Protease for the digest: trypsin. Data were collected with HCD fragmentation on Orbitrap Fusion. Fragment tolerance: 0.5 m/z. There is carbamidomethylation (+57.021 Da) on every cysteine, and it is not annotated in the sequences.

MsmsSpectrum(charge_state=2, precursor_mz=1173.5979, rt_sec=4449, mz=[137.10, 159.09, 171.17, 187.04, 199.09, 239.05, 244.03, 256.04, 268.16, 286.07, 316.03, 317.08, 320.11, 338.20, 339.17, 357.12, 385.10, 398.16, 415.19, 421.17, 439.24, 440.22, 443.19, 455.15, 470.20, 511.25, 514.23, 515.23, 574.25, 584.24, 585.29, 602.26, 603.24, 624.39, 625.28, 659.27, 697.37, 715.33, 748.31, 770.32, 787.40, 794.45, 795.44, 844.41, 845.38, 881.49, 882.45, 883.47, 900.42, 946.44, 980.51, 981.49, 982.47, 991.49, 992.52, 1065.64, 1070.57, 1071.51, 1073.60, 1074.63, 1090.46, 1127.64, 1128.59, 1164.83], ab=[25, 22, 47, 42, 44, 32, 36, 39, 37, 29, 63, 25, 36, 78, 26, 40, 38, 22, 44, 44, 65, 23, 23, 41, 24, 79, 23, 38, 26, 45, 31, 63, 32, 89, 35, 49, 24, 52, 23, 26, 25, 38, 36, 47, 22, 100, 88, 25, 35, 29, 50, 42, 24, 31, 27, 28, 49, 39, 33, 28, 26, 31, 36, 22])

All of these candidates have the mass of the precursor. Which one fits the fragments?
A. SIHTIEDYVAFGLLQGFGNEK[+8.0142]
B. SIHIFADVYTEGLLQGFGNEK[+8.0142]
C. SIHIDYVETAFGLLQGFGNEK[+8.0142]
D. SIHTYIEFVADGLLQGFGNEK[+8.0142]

SIHTYIEFVADGLLQGFGNEK[+8.0142], candidate D. Match counts for b and y ions: 12 for A, 13 for B, 11 for C and 15 for D.

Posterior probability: 0.99
Interpreted peaks:
137.10  y1-H2O
320.11  b3-H2O
338.20  b3
398.16  y3
421.17  b4-H2O
439.24  b4
440.22  b4 M+1
455.15  y4
574.25  a5
602.26  y5 or b5
659.27  y6
697.37  b6-H2O
715.33  b6
770.32  y7-NH3
787.40  y7
844.41  b7
845.38  b7 M+1
900.42  y8
946.44  b17(2+)
991.49  b8
1070.57  y10
1071.51  y10 M+1
1073.60  y19(2+)
1090.46  b9
1164.83  p-H2O(2+)